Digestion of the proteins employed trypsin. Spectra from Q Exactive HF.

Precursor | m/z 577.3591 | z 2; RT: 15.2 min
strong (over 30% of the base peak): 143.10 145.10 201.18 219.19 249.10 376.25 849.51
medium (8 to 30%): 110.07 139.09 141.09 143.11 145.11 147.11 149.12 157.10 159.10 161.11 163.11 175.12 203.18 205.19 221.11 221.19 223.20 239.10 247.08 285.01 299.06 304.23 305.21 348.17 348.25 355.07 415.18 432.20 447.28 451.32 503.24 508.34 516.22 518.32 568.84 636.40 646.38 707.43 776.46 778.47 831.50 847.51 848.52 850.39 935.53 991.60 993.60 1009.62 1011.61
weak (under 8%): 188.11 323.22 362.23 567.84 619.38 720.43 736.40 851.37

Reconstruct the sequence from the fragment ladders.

Taking the precursor at m/z 577.3591 with its charge of 2+, we get a neutral mass of 1152.704 Da.

y series from the C-terminal end, starting value H2O + H+ (19.018):
y1 451.32: +432.30 = K(+304.21)
y2 508.34: +57.02 = G
y ion 636.40: +128.06 = possibly Q, or A + G
y ion 707.43: +71.03 = A
y ion 778.47: +71.04 = A
Difference between MH+ and the last y ion: 375.24 = A with the terminal +304.21

b series read N-terminus first; origin at a proton (1.007):
b1 376.25: +375.24 = A with the terminal +304.21
b2 447.28: +71.03 = A
b3 518.32: +71.04 = A
b ion 646.38: +128.06 = possibly Q, or A + G
MH+ less water exceeds the last b ion by 489.32, corresponding to possibly G + K(+304.21)

Together the steps give [iTRAQ8plex]-AAA(128.06 Da)GK[iTRAQ8plex], with each open stretch written as its mass.

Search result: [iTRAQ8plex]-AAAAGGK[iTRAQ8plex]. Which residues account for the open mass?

Gap 128.06 -> AG (128.059)
Its calculated mass is 1152.708 Da, and the precursor gives 1152.704.

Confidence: 0.95
Peak identities: b1+ at 376.25 | tag ion at 305.21 | b2+ at 447.28 | y6+ at 778.47 | b3+ at 518.32 | y2+ at 508.34 | y5+ at 707.43 | y1+ at 451.32 | b5+ at 646.38 | a1+ at 348.25 | y4+ at 636.40 | precursor-NH3++ at 568.84